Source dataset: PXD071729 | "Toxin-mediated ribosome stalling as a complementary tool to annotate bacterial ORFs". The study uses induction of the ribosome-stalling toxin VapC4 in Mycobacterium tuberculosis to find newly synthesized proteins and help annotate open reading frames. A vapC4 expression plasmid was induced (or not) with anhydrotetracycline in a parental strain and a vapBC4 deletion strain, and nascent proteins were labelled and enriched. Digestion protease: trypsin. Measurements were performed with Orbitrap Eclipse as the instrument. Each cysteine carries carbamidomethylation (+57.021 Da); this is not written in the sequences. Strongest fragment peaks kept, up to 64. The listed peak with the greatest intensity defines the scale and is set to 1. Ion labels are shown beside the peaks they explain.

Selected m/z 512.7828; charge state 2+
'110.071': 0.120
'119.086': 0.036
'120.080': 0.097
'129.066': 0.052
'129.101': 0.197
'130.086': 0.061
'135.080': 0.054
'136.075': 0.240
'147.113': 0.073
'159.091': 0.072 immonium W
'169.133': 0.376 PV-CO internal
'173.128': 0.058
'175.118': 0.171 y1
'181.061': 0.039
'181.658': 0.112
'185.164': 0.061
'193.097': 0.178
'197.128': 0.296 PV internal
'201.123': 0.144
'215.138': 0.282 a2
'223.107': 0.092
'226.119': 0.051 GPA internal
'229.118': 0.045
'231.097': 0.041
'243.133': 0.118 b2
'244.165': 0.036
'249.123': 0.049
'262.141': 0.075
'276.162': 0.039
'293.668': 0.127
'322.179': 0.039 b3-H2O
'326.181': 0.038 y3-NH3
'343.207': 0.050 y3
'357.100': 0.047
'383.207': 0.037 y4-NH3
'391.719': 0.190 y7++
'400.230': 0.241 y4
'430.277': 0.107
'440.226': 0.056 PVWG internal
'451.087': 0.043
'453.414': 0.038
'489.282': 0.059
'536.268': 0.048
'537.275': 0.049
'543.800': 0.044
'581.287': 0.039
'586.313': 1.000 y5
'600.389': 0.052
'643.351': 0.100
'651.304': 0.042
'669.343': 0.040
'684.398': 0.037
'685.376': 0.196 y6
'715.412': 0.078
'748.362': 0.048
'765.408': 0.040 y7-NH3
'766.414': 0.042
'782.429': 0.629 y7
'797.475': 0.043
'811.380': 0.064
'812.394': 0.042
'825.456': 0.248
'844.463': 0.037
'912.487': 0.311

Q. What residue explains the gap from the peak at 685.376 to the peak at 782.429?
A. The gap amounts to 97.053; the matching residue is proline (P) at residue mass 97.053.

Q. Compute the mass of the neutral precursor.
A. 1023.551 Da = 2 × (m/z − 1.00728).

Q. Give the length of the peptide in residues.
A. Residues: 9.

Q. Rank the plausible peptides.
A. LEPVWGPAR
Confidence: 0.99
Next best: nothing close

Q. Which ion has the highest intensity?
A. m/z 586.313 is assigned as y5, that is, the last 5 residues (WGPAR), charge 1+.

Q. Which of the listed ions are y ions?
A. y1, y3, y4, y5, y6 and y7.

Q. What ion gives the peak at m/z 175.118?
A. Peak m/z 175.118 -> y1: the last residue (R), charge 1+.